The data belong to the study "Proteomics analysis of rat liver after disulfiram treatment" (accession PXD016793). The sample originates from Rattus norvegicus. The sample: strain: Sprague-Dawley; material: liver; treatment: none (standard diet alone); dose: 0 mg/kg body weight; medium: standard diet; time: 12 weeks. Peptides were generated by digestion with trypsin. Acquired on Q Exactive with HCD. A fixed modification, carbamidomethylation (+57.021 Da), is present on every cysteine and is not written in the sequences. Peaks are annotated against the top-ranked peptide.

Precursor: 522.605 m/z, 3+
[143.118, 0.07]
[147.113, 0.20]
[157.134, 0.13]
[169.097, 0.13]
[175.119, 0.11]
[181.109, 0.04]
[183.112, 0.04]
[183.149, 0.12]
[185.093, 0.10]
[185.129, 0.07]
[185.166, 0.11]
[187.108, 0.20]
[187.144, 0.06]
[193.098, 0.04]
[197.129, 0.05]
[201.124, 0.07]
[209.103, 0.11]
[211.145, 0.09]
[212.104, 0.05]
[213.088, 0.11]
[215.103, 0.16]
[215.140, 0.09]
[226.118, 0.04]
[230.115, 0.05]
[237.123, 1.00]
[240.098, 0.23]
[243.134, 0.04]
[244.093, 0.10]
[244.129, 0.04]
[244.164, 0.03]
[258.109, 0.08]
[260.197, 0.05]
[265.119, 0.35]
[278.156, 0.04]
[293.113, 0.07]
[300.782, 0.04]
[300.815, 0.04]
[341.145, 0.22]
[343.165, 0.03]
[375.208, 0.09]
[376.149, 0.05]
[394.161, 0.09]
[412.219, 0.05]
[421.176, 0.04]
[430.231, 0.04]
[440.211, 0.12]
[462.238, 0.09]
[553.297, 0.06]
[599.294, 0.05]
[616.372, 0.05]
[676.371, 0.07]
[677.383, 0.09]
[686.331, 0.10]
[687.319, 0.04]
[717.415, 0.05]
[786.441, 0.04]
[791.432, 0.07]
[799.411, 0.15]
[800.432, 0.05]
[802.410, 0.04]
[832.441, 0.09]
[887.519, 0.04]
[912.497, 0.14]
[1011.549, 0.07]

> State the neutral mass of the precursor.
Multiplying (m/z − 1.00728) by 3 gives a neutral mass of 1564.793 Da.

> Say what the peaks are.
147.11 = y(1); 278.16 = y(2); 375.21 = y(3); 462.24 = y(4); 599.29 = y(5); 686.33 = y(6); 799.41 = y(7); 912.50 = y(8); 1011.55 = y(9); 215.10 = b(2); 187.11 = a(2); 341.15 = PDQ internal; 440.21 = PDQV internal; 553.30 = PDQVI internal

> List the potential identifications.
VDPDQVILSHSPMK
Probability: 0.99
Alternative assignments: none close

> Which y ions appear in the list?
y1, y2, y3, y4, y5, y6, y7, y8 and y9.

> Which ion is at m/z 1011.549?
That peak, m/z 1011.549, is y(9): the last 9 residues (VILSHSPMK), charge 1+.